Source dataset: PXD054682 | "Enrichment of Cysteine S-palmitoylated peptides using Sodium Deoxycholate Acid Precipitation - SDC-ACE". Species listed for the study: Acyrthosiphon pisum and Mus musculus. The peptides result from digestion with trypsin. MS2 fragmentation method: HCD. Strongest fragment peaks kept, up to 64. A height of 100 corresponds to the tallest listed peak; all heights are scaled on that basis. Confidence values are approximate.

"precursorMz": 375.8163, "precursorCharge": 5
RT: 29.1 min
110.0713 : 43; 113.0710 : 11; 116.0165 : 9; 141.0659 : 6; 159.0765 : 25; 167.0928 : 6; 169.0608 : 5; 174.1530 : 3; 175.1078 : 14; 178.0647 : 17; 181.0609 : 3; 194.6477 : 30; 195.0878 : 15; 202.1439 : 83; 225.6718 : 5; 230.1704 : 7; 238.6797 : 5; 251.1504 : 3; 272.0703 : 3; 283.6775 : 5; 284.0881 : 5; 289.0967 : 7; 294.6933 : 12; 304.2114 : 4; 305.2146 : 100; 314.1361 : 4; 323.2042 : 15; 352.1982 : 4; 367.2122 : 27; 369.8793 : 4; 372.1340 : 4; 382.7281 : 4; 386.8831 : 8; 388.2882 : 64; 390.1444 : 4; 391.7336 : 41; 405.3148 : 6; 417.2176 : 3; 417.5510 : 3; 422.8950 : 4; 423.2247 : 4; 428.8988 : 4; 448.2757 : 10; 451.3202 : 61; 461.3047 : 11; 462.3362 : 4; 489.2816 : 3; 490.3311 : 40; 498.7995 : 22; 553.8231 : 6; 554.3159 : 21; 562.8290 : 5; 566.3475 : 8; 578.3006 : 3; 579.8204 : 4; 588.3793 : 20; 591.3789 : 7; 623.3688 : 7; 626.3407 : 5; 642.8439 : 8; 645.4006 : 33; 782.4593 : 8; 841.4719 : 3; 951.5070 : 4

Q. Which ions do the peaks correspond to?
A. {"y1": 451.3202, "y2": 588.3793, "y2 2+": 294.6933, "y3": 645.4006, "y3 2+": 323.2042, "y4": 782.4593, "y4 2+": 391.7336, "y5 2+": 448.2757, "y6 2+": 498.7995, "y7 2+": 562.8290, "y8 2+": 642.8439, "y8 3+": 428.8988, "b2": 159.0765, "b3": 591.3789, "y7-H2O 2+": 553.8231, "y7-NH3 2+": 554.3159, "b2-H2O": 141.0659, "int. TIH": 352.1982, "int. C[Carbamidomethyl]QT-H2O": 372.1340, "int. C[Carbamidomethyl]QT": 390.1444, "imm H": 110.0713, "intact tag": 305.2146}

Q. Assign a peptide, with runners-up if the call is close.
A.
1. TGK[TMTpro]C[Carbamidomethyl]QTIHGHK[TMTpro] (secure, 99%)

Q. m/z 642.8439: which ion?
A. The annotation at m/z 642.8439 is y8 2+, which stands for the last 8 residues (CQTIHGHK), charge 2+.

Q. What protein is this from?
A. WD repeat-containing protein 7 (Wdr7, Q920I9, Mus musculus), residues 1383 to 1393.

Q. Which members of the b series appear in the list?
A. b2 and b3.